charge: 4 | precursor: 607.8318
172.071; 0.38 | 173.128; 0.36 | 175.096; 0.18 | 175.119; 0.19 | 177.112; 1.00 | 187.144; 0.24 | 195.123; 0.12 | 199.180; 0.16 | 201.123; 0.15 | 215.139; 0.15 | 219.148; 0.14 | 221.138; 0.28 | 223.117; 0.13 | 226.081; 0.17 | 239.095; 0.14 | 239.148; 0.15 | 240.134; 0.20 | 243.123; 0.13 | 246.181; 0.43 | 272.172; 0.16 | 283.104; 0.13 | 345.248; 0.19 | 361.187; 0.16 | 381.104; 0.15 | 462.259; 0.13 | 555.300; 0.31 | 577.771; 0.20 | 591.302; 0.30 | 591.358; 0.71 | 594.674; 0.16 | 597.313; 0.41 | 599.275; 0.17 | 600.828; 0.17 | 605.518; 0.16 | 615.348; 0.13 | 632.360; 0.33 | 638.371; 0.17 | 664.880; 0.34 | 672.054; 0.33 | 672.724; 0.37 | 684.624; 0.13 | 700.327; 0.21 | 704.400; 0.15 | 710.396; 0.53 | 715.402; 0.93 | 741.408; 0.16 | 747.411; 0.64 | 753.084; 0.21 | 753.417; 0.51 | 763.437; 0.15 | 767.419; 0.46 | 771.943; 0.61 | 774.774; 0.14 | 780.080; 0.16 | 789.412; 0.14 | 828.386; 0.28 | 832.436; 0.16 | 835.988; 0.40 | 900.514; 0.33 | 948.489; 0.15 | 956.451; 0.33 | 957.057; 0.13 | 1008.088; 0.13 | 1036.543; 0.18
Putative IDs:
  GNQDTIEKLTVRIQEAGTEVVK, probability 99%
Calculated monoisotopic mass: 2427.2969 Da; Mass error: +0.5 ppm; Share of listed intensity explained: 39%; Backbone bonds with an ion: 14 of 21; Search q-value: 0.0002; From protein: Malate dehydrogenase, mitochondrial (Mdh2, Q9VEB1); Residues: 218-239
Fragment annotation: 246.181 y2 | 345.248 y3 | 173.128 y3^2 | 632.360 y6 | 832.436 y8 | 615.348 y11^2 | 664.880 y12^2 | 715.402 y13^2 | 771.943 y14^2 | 835.988 y15^2 | 900.514 y16^2 | 957.057 y17^2 | 638.371 y17^3 | 672.054 y18^3 | 710.396 y19^3 | 753.084 y20^3 | 172.071 b2 | 763.437 y14-NH3^2 | 283.104 b3-NH3 | 753.417 y20^3 13C

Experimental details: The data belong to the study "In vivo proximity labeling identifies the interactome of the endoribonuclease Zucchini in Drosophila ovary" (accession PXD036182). In terms of species, the sample is from Drosophila melanogaster. Sample conditions: material: ovary; extract: streptavidin-enriched biotinylated peptides. The digest was prepared with trypsin. Spectra were acquired by HCD fragmentation; the instrument was Orbitrap Eclipse.